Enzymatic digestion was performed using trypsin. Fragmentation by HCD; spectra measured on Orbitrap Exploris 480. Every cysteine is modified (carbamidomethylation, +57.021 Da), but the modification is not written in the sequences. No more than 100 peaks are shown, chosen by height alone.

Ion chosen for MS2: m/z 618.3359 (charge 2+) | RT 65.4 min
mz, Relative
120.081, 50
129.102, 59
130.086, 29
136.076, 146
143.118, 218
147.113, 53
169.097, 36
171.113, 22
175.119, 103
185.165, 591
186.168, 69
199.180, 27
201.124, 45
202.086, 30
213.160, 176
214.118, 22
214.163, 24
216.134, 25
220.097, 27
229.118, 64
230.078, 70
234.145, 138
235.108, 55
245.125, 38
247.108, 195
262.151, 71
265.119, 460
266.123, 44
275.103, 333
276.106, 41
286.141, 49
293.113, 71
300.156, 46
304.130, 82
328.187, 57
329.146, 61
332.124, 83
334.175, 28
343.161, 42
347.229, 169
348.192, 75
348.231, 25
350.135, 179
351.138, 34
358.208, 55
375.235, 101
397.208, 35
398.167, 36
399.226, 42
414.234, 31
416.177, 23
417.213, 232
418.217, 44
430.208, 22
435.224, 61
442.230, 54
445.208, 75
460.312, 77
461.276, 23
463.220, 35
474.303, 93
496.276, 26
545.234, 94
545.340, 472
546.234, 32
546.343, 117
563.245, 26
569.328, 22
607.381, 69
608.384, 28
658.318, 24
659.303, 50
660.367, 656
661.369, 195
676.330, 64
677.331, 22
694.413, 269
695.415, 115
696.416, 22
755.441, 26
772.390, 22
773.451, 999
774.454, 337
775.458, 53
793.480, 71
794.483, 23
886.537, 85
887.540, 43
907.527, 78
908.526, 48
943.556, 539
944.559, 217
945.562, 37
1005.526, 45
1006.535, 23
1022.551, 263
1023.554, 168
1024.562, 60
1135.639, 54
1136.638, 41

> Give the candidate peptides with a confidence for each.
EYGIIDAVISR
Certainty: confident

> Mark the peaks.
y1 = 175.119 | y2 = 262.151 | y3 = 375.235 | y4 = 474.303 | y5 = 545.340 | y6 = 660.367 | y7 = 773.451 | y8 = 886.537 | y9 = 943.556 | b2 = 293.113 | b3 = 350.135 | b4 = 463.220 | y2-NH3 = 245.125 | y3-NH3 = 358.208 | y7-H2O = 755.441 | b2-H2O = 275.103 | b3-H2O = 332.124 | b4-H2O = 445.208 | a2 = 265.119 | a4 = 435.224 | internal-GI-CO = 143.118 | internal-GI = 171.113 | internal-IS = 201.124 | internal-ID = 229.118 | internal-DAV = 286.141 | internal-IDA = 300.156 | internal-YGI = 334.175 | internal-GIID = 399.226 | imm Y = 136.076 | a2 M+1 = 266.123 | b2-H2O M+1 = 276.106 | b3 M+1 = 351.138 | y5 M+1 = 546.343 | y6 M+1 = 661.369 | y7 M+1 = 774.454 | y7 M+2 = 775.458 | y8 M+1 = 887.540 | y9 M+1 = 944.559 | y9 M+2 = 945.562
Apparently also in the isolation window: VLDNVSFILSK/2 at m/z 617.86, with y1 = 147.113 | b2 = 213.160 | y2 = 234.145 | b3 = 328.187 | y3 = 347.229 | b4 = 442.230 | y4 = 460.312 | y5 = 607.381 | y6 = 694.413 | y7 = 793.480 | y8 = 907.527 | y9 = 1022.551 | y10 = 1135.639